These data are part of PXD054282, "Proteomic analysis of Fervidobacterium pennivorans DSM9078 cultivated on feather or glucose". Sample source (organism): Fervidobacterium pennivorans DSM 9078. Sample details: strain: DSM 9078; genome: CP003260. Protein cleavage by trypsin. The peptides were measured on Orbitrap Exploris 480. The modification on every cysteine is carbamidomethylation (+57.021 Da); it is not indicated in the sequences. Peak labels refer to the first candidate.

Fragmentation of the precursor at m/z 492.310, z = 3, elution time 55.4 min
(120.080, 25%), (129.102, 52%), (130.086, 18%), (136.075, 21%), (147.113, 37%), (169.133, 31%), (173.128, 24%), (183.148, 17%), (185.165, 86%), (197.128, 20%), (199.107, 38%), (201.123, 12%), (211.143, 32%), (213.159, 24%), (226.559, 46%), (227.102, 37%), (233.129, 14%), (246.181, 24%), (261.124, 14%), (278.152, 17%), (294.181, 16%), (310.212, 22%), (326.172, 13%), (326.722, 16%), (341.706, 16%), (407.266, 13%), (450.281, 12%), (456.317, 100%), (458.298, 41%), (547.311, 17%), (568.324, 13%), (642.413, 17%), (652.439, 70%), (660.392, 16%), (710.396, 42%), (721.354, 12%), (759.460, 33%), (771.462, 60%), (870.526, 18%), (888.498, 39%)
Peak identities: 456.317 -> y4 | 652.439 -> y6 | 129.102 -> y1-H2O | 710.396 -> b6 | 147.113 -> y1 | 246.181 -> y2 | 310.212 -> int LPV | 136.075 -> immonium Y | 130.086 -> y1-NH3 | 326.722 -> y6²⁺ | 294.181 -> int PVP | 407.266 -> int LPVP | 450.281 -> b4
Best match: KHLAPYLPVPIVK (99%)
Chemical formula: C73H119N17O15
Calculated monoisotopic mass: 1473.9072 Da
Share of listed intensity explained: 38%
Backbone bonds with an ion: 6 of 12
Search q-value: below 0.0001
Species: Fervidobacterium pennivorans
Observed mass: 1473.908 Da